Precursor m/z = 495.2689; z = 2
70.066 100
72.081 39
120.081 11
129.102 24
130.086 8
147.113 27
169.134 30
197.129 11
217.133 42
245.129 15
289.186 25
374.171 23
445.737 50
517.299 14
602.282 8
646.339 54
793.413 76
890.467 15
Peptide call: VPFEIDAAK - firm, 99%
PTMs: none
Molecular formula: C46H72N10O14
Mass error: +0.3 ppm
Explained intensity: 100%
Bonds covered: 6 of 8
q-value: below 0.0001
Source protein: Small ribosomal subunit protein bS16 (rpsP, A0A4Y4B6K9)
Protein positions: 100-108
Peak annotations:
70.066 100 imm(P)
72.081 39 imm(V)
120.081 11 imm(F)
129.102 24 y_1-H2O
130.086 8 y_1-NH3
147.113 27 y_1
169.134 30 a_2
197.129 11 b_2
217.133 42 internal PF-CO
245.129 15 internal PF
289.186 25 y_3
374.171 23 internal PFE
445.737 50 y_8^2
517.299 14 y_5
602.282 8 internal PFEID
646.339 54 y_6
793.413 76 y_7
890.467 15 y_8

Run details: Species sampled: Microbacterium sp. Protease: trypsin. Run on Q Exactive HF.